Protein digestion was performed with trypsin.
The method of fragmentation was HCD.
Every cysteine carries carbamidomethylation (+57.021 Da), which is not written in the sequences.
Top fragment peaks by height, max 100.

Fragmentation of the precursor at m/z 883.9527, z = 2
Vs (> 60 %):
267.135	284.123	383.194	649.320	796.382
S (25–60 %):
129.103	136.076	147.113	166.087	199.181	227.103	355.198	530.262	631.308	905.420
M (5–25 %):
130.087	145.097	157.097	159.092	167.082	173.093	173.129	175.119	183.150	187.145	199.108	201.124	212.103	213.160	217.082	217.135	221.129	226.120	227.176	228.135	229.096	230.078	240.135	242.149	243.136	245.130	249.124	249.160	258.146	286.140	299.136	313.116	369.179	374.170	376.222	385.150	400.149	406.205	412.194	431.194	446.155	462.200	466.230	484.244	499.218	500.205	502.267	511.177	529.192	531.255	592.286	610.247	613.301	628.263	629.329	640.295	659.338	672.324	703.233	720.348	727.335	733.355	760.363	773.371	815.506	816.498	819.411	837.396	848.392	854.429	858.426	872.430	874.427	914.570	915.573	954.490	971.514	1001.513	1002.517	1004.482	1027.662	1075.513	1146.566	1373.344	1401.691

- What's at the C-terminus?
  F, phenylalanine.

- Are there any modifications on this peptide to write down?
  No, there is none to report.

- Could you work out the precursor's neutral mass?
  Result 1765.891 Da; calc: (m/z − 1.00728) × 2.

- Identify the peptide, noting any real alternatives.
  LIESNDTVVFPEGVTF, 99%

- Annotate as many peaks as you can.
  y1 166.087
y2 267.135
y6 649.320
y7 796.382
b2 227.176
b6 672.324
b7 773.371
b8 872.430
b9 971.514
b13 1401.691
y2-H2O 249.124
y6-H2O 631.308
b8-H2O 854.429
a2 199.181
GVT-H2O internal 240.135
GVT internal 258.146
PEG internal 284.123
EGV internal 286.140
FPE internal 374.170
PEGV internal 383.194
FPEG internal 431.194
ESND internal 446.155
PEGVT internal 484.244

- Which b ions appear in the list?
  b2, b6, b7, b8, b9 and b13.

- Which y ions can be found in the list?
  y1, y2, y6 and y7.